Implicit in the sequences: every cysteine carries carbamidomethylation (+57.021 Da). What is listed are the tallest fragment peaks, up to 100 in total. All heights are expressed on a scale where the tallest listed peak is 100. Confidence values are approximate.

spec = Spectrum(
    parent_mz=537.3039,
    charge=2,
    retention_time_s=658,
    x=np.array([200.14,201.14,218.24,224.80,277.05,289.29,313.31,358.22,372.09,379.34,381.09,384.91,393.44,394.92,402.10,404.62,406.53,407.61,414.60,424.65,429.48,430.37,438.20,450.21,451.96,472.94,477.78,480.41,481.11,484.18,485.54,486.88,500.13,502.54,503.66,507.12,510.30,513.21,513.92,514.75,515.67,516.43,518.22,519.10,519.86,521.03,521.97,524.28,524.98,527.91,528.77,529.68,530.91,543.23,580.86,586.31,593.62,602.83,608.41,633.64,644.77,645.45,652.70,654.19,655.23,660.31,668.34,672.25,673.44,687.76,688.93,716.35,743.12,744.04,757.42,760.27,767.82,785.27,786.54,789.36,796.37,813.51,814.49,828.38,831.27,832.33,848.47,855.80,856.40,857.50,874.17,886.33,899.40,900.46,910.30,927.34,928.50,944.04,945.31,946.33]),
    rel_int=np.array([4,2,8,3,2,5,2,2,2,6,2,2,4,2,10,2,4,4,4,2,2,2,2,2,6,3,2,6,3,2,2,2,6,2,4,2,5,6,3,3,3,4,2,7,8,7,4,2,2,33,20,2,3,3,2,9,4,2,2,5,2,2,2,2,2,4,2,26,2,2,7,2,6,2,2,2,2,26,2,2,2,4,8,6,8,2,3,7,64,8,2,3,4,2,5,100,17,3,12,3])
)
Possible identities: {"LGSREELAAK": "almost certain, 99%"}
Formula: C45H80N14O16 | Monoisotopic mass: 1072.5877 Da | Precursor error: +5.2 ppm | Share of listed intensity explained: 50% | Bonds covered: 6 of 9 | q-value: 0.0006 | From protein: Amino acid ABC transporter ATP-binding protein (PAAT family) (C8U37_101160, A0A2T5IR73) | Precursor neutral mass: 1072.593 Da | Stretches of unproven order: L1-R4
Fragment assignments: b9 at 927.34; b8 at 856.40; p-H2O(2+) at 527.91; b6 at 672.25; b7 at 785.27; b9 13C at 928.50; y4 at 402.10; y2 at 218.24; b8 13C at 857.50; y5-H2O at 513.21; y6 at 660.31; y8-NH3 at 886.33; b5 at 543.23; b6 13C at 673.44

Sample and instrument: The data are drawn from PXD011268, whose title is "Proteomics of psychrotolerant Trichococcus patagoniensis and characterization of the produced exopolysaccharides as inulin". The sample is from Trichococcus patagoniensis. The proteins had been digested by trypsin. The fragmentation method was CID, and the measurements were made on LTQ Orbitrap. Fragment tolerance: 0.5 m/z.